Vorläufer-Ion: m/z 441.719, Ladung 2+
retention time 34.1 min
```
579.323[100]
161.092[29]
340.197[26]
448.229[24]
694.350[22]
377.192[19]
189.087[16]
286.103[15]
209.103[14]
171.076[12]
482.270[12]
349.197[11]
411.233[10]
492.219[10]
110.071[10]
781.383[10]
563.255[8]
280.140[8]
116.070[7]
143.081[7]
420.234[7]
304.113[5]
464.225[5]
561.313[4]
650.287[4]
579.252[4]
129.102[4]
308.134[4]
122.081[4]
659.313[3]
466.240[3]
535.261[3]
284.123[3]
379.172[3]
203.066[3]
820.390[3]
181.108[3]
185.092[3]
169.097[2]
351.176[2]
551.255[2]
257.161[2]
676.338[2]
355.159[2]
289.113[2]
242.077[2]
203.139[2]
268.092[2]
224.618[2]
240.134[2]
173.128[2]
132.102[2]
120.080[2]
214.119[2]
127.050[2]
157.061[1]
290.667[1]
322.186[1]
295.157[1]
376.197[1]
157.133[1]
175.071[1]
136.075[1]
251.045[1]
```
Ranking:
- TSDPAAHAL | firm, 99%
Mods: none | Backbone bonds with an ion: 8 of 8 | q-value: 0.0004 | Residues the ladder does not order: none
Interpreted peaks:
- imm H, 110.071
- y(1)+, 132.102
- AA internal, 143.081
- a(2)+, 161.092
- PA internal, 169.097
- b(2)-H2O+, 171.076
- SD-CO internal, 175.071
- AH-CO internal, 181.108
- b(2)+, 189.087
- SD internal, 203.066
- y(2)+, 203.139
- AH internal, 209.103
- PAA internal, 240.134
- AAH internal, 280.140
- DPA internal, 284.123
- b(3)-H2O+, 286.103
- b(3)+, 304.113
- y(3)-H2O+, 322.186
- y(3)+, 340.197
- AAHA internal, 351.176
- DPAA internal, 355.159
- PAAH internal, 377.192
- y(4)+, 411.233
- PAAHA internal, 448.229
- y(5)+, 482.270
- y(6)+, 579.323
- y(7)-H2O+, 676.338
- y(7)+, 694.350
- y(8)+, 781.383

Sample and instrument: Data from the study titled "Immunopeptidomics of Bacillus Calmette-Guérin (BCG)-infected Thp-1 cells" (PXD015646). The peptides went into the measurement without being digested by a protease. Acquired on Orbitrap Fusion Lumos.